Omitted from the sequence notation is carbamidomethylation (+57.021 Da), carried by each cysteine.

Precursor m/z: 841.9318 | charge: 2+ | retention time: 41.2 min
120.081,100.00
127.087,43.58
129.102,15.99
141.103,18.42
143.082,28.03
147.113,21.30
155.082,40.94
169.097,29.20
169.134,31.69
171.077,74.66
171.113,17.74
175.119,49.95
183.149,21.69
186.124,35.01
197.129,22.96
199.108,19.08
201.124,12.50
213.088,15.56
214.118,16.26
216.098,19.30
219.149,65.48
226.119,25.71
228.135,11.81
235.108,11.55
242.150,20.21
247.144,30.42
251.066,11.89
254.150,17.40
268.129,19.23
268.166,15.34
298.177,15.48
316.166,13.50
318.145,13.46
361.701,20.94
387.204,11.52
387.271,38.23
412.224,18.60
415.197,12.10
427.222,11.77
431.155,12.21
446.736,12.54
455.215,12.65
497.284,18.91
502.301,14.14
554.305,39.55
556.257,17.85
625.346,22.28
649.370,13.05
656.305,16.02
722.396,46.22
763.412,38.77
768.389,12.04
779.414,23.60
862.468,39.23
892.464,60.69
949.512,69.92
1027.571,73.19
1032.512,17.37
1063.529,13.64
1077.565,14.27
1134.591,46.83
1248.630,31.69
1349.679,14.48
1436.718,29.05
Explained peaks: y1 +R 175.12, y3 +VI 387.27, y4 +D 502.30, y5 +F 649.37, y6 +N 763.41, y7 +V 862.47, y8 +S 949.51, y9 +Q 1077.57, y10 +G 1134.59, y11 +N 1248.63, y12 +T 1349.68, y13 +S 1436.72, b2 +VF 247.14, b3-H2O 316.17, a2 219.15, immonium F 120.08
Plausible peptides:
  VFSTNGQSVNFDVIR, 99%
Precursor mass error: +4.0 ppm

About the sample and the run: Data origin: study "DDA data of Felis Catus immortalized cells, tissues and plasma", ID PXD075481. The sample comes from Felis catus. Experimental condition: material: brain tissue; health: healthy. Protease used: trypsin. Instrument used: Q Exactive HF. Fragmentation used: HCD.